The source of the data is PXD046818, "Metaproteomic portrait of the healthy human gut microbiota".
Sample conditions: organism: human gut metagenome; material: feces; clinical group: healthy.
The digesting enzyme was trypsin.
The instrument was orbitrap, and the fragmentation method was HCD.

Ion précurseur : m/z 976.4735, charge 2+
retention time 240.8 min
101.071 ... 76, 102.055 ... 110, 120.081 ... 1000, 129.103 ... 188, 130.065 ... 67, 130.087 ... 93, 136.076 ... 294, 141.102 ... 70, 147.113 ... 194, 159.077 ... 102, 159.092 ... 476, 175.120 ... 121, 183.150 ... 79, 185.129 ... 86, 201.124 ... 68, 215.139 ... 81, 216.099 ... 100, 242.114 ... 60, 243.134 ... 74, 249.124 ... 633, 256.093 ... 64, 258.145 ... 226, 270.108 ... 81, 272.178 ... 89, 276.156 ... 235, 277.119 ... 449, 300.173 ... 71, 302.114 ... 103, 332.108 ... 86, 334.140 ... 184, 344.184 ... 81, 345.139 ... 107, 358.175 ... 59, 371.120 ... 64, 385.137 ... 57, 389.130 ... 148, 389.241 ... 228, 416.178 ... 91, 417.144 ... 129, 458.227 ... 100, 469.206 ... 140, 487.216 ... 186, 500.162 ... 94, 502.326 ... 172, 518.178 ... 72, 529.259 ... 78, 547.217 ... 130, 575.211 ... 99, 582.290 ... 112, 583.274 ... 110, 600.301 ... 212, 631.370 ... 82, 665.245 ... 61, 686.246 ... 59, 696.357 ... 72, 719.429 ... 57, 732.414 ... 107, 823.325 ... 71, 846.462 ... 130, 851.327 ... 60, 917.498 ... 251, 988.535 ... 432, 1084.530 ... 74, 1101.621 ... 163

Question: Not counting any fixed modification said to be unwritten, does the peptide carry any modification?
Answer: Modifications to report: none.

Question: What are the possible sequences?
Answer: FEGTDDWIAANTELIEK
Certainty: confident, 99%

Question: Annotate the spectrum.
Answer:
- 102.06: immonium E
- 120.08: immonium F
- 129.10: y1-H2O
- 130.09: y1-NH3
- 147.11: y1
- 159.08: int. GT
- 159.09: immonium W
- 185.13: int. IA
- 215.14: int. EL-CO
- 216.10: int. NT
- 243.13: int. EL
- 249.12: a2
- 258.15: y2-H2O
- 272.18: int. WI-CO
- 276.16: y2
- 277.12: b2
- 300.17: int. WI
- 302.11: int. DW
- 332.11: int. TDD
- 334.14: b3
- 344.18: int. TEL
- 345.14: int. NTE
- 358.18: int. AANT
- 389.13: int. GTDD
- 389.24: y3
- 416.18: int. ANTE
- 417.14: int. DDW
- 458.23: int. NTEL
- 502.33: y4
- 631.37: y5
- 665.25: b6
- 732.41: y6
- 823.33: a7
- 846.46: y7
- 851.33: b7
- 917.50: y8
- 988.54: y9
- 1101.62: y10

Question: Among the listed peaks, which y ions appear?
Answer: y1, y2, y3, y4, y5, y6, y7, y8, y9 and y10.

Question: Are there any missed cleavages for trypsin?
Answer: It has none.